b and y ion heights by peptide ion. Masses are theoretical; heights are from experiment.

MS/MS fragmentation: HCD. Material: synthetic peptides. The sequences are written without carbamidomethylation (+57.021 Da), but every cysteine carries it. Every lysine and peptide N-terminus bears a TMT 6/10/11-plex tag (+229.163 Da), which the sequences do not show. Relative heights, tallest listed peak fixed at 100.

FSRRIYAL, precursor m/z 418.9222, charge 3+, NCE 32
132.102: 100 "y1" / 203.139: 39 "y2" / 310.690: 8 "b3 2+" / 377.239: 17 "b1" /
388.740: 33 "b4 2+" / 439.764: 6 "y7 2+" / 445.282: 6 "b5 2+" / 464.271: 6 "b2" /
526.814: 22 "b6 2+" / 562.332: 14 "b7 2+" / 620.372: 19 "b3" / 635.388: 8 "y5"

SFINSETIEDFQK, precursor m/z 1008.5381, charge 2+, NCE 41
317.202: 86 "b1" / 376.276: 61 "y1" / 464.271: 100 "b2" / 504.334: 29 "y2" /
577.355: 44 "b3" / 651.403: 62 "y3" / 691.398: 40 "b4" / 766.430: 25 "y4" /
778.430: 16 "b5" / 895.472: 20 "y5" / 907.472: 35 "b6" / 1008.520: 49 "b7" /
1109.604: 11 "y7" / 1121.604: 6 "b8" / 1238.647: 2 "y8" / 1250.647: 6 "b9" /
1325.679: 6 "y9" / 1365.674: 14 "b10" / 1439.722: 6 "y10" / 1552.806: 2 "y11"

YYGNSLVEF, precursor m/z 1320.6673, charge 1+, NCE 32
393.234: 44 "b1" / 556.297: 34 "b2" / 613.318: 20 "b3" / 727.361: 46 "b4" /
814.393: 87 "b5" / 927.477: 100 "b6" / 928.441: 3 "y8" / 1026.546: 73 "b7" /
1155.588: 51 "b8"

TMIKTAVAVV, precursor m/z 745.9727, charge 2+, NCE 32
217.155: 3 "y2" / 331.218: 5 "b1" / 462.258: 4 "b2" / 517.328: 7 "b5 2+" /
552.846: 34 "b6 2+" / 575.342: 3 "b3" / 602.380: 60 "b7 2+" / 637.899: 100 "b8 2+" /
687.433: 67 "b9 2+" / 916.603: 2 "y7" / 1029.687: 1 "y8" / 1104.685: 1 "b6" /
1160.727: 1 "y9" / 1203.754: 1 "b7"

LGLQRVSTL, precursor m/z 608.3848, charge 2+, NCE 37
132.102: 14 "y1" / 233.150: 44 "y2" / 320.182: 8 "y3" / 343.254: 61 "b1" /
399.263: 79 "b5 2+" / 400.276: 52 "b2" / 448.798: 14 "b6 2+" / 492.314: 21 "b7 2+" /
513.360: 100 "b3" / 542.837: 42 "b8 2+" / 575.351: 10 "y5" / 641.418: 43 "b4" /
703.410: 10 "y6" / 816.494: 10 "y7" / 873.515: 84 "y8"

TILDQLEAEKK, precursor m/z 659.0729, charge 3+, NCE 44
331.218: 92 "b1" / 367.270: 24 "y2 2+" / 376.276: 53 "y1" / 431.792: 5 "y3 2+" /
444.302: 67 "b2" / 467.310: 31 "y4 2+" / 531.832: 9 "y5 2+" / 557.386: 34 "b3" /
588.374: 11 "y6 2+" / 652.403: 24 "y7 2+" / 672.413: 100 "b4" / 709.916: 8 "y8 2+" /
733.534: 15 "y2" / 766.458: 12 "y9 2+" / 800.472: 45 "b5" / 823.000: 9 "y10 2+" /
862.576: 8 "y3" / 913.556: 14 "b6" / 933.613: 19 "y4" / 1042.598: 13 "b7" /
1062.656: 13 "y5" / 1113.635: 7 "b8" / 1175.740: 6 "y6" / 1242.678: 5 "b9" /
1303.799: 2 "y7" / 1418.826: 4 "y8"